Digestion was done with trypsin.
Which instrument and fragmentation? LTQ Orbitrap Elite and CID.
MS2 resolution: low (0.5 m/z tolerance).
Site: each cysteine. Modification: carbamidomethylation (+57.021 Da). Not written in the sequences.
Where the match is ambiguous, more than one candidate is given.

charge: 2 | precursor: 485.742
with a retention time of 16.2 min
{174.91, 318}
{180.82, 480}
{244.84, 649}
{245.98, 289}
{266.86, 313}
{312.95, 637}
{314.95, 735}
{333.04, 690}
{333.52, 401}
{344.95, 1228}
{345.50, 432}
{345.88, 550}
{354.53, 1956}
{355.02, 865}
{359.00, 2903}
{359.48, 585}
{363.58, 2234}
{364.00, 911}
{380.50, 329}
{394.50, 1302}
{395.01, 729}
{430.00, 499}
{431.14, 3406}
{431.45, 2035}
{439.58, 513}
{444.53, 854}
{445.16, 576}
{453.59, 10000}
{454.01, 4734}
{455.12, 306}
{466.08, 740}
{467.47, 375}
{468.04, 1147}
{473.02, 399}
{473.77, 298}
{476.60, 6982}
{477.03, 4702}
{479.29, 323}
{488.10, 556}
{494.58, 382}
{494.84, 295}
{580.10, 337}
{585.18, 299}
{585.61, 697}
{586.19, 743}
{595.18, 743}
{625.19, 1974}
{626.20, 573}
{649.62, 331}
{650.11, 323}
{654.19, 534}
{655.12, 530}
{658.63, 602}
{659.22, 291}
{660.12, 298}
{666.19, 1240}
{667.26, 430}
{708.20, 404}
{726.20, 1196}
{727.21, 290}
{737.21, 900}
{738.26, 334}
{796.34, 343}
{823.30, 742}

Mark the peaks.
174.91: y1 +R, 359.00: y3 +IA, 488.10: y4 +E, 625.19: y5 +H, 726.20: y6 +T, 363.58: y6^2+, 823.30: y7 +P, 796.34: b7, 476.60: precursor-H2O^2+, 626.20: y5 iso1, 727.21: y6 iso1

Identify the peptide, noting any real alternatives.
  M(ox)PTHEIAR (prob. 99%)

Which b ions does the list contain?
b7.